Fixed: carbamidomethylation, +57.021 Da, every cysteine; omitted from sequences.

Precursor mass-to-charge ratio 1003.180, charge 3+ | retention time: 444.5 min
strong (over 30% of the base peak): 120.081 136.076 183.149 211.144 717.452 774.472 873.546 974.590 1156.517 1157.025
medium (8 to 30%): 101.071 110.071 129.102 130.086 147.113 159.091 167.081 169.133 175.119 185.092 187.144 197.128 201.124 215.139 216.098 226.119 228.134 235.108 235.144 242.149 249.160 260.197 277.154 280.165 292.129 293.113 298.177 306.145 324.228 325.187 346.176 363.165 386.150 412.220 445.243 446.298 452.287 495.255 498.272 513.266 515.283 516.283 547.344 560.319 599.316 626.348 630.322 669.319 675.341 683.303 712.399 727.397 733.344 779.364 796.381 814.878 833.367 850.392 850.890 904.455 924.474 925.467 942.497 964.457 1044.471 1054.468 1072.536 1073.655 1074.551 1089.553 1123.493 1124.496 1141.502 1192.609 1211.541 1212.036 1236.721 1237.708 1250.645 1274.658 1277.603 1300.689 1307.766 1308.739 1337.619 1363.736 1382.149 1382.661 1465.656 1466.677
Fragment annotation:
147.113  y1 +K
260.197  y2 +I
446.298  y4 +SV
547.344  y5 +T
717.452  y7 +GI
774.472  y8 +G
873.546  y9 +V
974.590  y10 +T
1073.655  y11 +V
1236.721  y12 +Y
1307.766  y13 +A
277.154  b2 +YL
683.303  b5 +YEN
796.381  b6 +L
1054.468  b8 +EE
1141.502  b9 +S
1337.619  b11 +PV
129.102  y1-H2O
130.086  y1-NH3
215.139  y4-NH3++
779.364  b6-NH3
1123.493  b9-H2O
249.160  a2
412.220  a3
228.134  internal-GGI
306.145  internal-YAA
325.187  internal-PVQ
363.165  internal-QYA
630.322  internal-PVQYAA
101.071  imm(Q)
136.076  imm(Y)
1124.496  b9-H2O M+1
Best match: YLYENLEESPVQYAAYVTVGGITSVIK isolated at M+1
Assignment confidence: moderate, 75%
Other candidates: YLYENLEESPVQ[Deamidated]YAAYVTVGGITSVIK, very low, 10%
Taxon: Homo sapiens
Precursor neutral mass: 3006.518 Da (M+1 peak)

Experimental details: Origin (species): Homo sapiens. Experimental condition: material: ejaculated spermatozoa. Peptides were generated by digestion with trypsin. Fragmentation = HCD.